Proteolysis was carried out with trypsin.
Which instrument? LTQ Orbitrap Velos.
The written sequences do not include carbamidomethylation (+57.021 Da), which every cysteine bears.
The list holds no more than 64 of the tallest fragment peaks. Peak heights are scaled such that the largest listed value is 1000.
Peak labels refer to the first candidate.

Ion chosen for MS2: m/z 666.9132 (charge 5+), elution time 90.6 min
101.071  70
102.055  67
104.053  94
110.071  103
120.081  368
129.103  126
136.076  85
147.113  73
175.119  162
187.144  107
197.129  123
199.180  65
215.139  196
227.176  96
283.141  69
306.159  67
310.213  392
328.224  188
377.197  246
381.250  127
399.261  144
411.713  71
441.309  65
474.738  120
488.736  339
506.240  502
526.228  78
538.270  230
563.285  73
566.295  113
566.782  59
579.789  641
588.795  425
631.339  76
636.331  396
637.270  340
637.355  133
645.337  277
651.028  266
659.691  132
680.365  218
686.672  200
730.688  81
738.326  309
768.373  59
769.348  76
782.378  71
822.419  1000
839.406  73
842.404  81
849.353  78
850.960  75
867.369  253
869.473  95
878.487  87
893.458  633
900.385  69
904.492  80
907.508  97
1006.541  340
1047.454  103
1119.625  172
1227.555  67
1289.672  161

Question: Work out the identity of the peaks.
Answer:
175.119,y1 +R
306.159,y2 +M
377.197,y3 +A
506.240,y4 +E
738.326,y6 +TM
867.369,y7 +E
782.378,b6
839.406,b7 +G
488.736,b8²⁺ +H
538.270,b9²⁺ +V
588.795,b10²⁺ +T
1289.672,b11 +I
645.337,b11²⁺
686.672,b18³⁺
849.353,y7-H2O
579.789,b10-H2O²⁺
636.331,b11-H2O²⁺
187.144,internal TI-CO
197.129,internal TI-H2O
215.139,internal TI
283.141,internal PGQ
526.228,internal PGQQD
101.071,immonium Q
102.055,immonium E
104.053,immonium M
110.071,immonium H
120.081,immonium F
136.076,immonium Y

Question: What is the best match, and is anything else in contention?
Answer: YRFLSN(deam)GHVTIPGQQDKDMFQETMEAMR
Probability: 95%
Competing matches: n/a

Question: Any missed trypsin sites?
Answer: 2 skipped, after R2 and K17.